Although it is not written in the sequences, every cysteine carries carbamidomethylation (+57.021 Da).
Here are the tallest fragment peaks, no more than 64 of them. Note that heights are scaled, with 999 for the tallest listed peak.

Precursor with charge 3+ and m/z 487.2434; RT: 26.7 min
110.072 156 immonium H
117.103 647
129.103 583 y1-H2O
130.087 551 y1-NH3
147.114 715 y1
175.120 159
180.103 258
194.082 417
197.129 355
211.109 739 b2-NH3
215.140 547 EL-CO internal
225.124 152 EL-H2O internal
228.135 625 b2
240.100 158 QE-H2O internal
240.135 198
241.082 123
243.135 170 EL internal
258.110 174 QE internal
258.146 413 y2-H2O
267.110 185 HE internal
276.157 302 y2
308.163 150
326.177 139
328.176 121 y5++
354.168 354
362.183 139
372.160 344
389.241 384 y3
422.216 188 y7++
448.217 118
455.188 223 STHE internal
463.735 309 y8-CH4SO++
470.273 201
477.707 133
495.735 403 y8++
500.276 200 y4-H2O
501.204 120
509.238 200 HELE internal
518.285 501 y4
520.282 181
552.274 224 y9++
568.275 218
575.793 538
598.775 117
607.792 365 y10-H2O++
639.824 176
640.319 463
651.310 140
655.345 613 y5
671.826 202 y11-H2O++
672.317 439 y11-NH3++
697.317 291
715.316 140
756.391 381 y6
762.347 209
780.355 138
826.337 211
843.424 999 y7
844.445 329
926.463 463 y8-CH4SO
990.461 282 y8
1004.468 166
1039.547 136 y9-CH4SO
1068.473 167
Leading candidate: VQELM[Oxidation]STHELEK (secure)
PTMs: oxidation on M5; Elemental formula: C61H102N16O23S; Mass error: +4.1 ppm; Protein match: Microtubule-associated tumor suppressor candidate 2 (MTUS2, Q5JR59); Residues: 1167-1178; Taxon: Homo sapiens; Residues whose order the peaks leave open: V1-Q2

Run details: Derived from Homo sapiens. The digest was prepared with trypsin. Which fragmentation method? HCD.